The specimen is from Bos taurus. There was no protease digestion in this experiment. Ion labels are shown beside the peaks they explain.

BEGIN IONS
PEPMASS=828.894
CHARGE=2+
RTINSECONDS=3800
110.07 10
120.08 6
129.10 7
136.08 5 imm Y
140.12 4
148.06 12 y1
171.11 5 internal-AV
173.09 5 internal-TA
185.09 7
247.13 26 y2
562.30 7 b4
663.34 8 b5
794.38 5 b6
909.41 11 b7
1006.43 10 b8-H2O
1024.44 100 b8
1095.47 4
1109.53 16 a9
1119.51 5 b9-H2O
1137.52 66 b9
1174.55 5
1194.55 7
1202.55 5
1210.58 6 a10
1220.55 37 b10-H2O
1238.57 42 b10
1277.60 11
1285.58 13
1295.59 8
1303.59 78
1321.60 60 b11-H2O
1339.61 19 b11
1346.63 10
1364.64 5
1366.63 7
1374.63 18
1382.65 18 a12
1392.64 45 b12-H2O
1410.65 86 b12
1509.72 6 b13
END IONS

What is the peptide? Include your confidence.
{"ERYLTMDDLTTAVE": "99%"}

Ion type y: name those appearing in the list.
y1 and y2.

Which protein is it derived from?
Branched-chain-amino-acid aminotransferase (BCAT1, A0AAA9SX45), residues 378 to 391.